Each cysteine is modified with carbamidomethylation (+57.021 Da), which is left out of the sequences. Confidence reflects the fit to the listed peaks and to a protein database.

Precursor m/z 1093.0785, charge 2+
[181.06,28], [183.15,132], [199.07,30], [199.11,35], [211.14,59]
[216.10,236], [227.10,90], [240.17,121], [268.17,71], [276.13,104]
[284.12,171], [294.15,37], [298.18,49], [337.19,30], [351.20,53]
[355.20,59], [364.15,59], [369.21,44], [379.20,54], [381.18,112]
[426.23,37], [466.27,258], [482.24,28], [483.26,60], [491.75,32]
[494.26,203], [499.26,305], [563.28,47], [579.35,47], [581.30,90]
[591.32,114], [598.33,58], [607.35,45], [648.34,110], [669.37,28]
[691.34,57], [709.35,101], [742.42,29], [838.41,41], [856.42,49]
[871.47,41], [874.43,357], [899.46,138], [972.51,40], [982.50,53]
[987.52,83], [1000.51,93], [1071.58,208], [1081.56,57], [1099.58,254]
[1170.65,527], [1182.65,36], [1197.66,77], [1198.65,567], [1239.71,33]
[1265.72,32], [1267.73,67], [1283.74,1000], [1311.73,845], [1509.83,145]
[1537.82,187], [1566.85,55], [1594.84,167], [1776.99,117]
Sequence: ARVGDVATETVVLPEGPISQF (firm)
Mods: none; Chemical formula: C97H157N25O32; Calculated monoisotopic mass: 2184.1426 Da; Precursor error: -0.1 ppm; Share of listed intensity explained: 83%; Bond coverage: 13 of 20; Protein match: Ribosome assembly factor mrt4 (CELE_F10E7.5, Q19302); Species: Caenorhabditis elegans
Ion assignments: 294.15 y2, 381.18 y3, 494.26 y4, 591.32 y5, 648.34 y6, 874.43 y8, 987.52 y9, 499.26 b5, 598.33 b6, 669.37 b7, 899.46 b9, 1000.51 b10, 1099.58 b11, 1198.65 b12, 1311.73 b13, 1537.82 b15, 1594.84 b16, 276.13 y2-H2O, 364.15 y3-NH3, 856.42 y8-H2O, 482.24 b5-NH3, 982.50 b10-H2O, 491.75 b10-H2O 2+, 1081.56 b11-H2O, 871.47 a9, 972.51 a10, 1071.58 a11, 1170.65 a12, 1283.74 a13, 1509.83 a15, 1566.85 a16, 183.15 internal LP-CO, 199.11 internal PE-CO, 211.14 internal LP, 216.10 internal SQ, 227.10 internal PE, 268.17 internal GPI, 284.12 internal PEG, 298.18 internal PIS, 355.20 internal GPIS, 426.23 internal PISQ, 581.30 internal PEGPIS

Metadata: Species of origin: Caenorhabditis elegans. Recorded for this sample: strain: syp-4::ha(ie29); gfp::cosa-1(meIs8); genotype: HA-tagged SYP-4, GFP-tagged COSA-1; material: meiotic nuclei from germline; time: young adult (48 hours after L1); medium: peptone-enriched nematode growth medium with E. coli OP50; treatment: bait: anti-HA antibody (SYP-4::HA); extract: anti-HA immunoprecipitation, in-gel digestion. Protease used: chymotrypsin.